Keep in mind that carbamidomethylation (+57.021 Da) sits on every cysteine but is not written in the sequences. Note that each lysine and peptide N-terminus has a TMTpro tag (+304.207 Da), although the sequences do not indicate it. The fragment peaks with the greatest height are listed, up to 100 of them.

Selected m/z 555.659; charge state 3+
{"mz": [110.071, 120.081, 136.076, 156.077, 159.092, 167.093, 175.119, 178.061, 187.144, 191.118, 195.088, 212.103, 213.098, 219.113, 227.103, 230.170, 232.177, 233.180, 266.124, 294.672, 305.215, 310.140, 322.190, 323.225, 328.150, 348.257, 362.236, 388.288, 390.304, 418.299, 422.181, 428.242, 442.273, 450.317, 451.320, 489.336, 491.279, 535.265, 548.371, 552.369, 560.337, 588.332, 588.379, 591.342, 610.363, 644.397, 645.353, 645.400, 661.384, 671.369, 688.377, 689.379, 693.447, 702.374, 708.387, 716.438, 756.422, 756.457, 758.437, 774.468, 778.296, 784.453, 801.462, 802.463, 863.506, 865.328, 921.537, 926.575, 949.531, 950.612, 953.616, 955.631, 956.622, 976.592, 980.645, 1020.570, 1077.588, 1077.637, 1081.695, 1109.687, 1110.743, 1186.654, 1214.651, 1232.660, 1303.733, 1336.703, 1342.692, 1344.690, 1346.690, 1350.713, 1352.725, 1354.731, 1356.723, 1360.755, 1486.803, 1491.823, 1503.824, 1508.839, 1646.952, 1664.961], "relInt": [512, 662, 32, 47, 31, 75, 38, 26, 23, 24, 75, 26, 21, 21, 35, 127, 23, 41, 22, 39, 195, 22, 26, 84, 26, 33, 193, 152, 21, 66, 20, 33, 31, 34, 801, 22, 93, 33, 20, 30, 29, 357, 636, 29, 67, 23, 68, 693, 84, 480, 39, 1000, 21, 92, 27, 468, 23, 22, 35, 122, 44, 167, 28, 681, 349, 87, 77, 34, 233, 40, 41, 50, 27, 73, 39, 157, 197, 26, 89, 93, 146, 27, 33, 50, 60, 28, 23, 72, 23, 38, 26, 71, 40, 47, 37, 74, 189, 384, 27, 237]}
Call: GPETLFAGHK (99%)
Modifications: only the fixed ones; Elemental formula: C64[13C]14H123N15[15N]4O20; Intensity explained: 72%; Residues the ladder does not order: P2-E3
Assignments: 110.071 immonium H; 120.081 immonium F; 167.093 internal GH-CO; 191.118 internal FA-CO; 195.088 internal GH; 219.113 internal FA; 227.103 internal PE; 266.124 internal AGH; 305.215 tag ion; 310.140 internal PET-H2O; 328.150 internal PET; 362.236 b1; 451.320 y1; 560.337 a3; 588.332 b3; 588.379 y2; 645.400 y3; 661.384 a4; 671.369 b4-H2O; 689.379 b4; 716.438 y4; 774.468 a5; 784.453 b5-H2O; 802.463 b5; 863.506 y5; 921.537 a6; 949.531 b6; 976.592 y6; 1020.570 b7; 1077.588 b8; 1077.637 y7; 1186.654 a9; 1214.651 b9; 1303.733 y9; 1664.961 precursor

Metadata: The sample under study is from Rattus norvegicus. Experimental condition: material: hippocampus; time: young adult (8 weeks old at start); tmt mix: ethanol gavage and water gavage rats; fraction: 10. Proteolytic enzyme: trypsin. Data were collected on Q Exactive HF.